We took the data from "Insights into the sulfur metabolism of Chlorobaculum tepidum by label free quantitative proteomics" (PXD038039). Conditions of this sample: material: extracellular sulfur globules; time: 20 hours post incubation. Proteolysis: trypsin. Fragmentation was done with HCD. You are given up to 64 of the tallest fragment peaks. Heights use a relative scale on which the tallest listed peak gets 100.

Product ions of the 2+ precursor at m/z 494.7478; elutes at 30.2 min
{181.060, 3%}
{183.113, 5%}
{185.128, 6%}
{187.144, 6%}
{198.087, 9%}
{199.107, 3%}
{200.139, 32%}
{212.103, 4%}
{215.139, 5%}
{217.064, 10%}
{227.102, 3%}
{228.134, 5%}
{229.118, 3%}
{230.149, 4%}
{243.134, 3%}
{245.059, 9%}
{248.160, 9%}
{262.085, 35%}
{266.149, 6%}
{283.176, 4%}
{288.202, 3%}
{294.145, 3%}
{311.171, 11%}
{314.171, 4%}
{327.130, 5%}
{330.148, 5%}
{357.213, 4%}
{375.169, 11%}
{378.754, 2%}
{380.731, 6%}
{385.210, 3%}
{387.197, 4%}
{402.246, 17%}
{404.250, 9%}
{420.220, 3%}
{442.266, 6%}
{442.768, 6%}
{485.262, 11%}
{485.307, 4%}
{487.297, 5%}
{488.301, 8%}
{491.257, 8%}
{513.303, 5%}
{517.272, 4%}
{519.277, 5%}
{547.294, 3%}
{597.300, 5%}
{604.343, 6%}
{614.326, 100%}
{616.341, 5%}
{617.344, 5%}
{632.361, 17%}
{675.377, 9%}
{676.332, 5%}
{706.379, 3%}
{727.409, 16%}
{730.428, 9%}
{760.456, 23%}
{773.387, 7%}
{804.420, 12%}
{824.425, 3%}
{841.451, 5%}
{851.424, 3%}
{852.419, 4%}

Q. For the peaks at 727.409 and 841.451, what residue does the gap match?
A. Observed difference: 114.042. Matching residue: asparagine (N). Residue mass: 114.043.

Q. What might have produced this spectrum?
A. M(ox)NIPDNLR
Match confidence: secure

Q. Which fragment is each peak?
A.
198.087 b2-64
245.059 b2-17
262.085 b2
288.202 y2
311.171 b3-64
327.130 internal PDN
375.169 b3
402.246 y3
517.272 y4
597.300 y5-17
614.326 y5
727.409 y6
824.425 y7-17
841.451 y7
Another precursor seems to contribute: AIEAIASTGR/2 at m/z 494.77, with b2 185.128, b3 314.171, b4 385.210, y4 420.220, y5 491.257, y6 604.343, y7 675.377, y8 804.420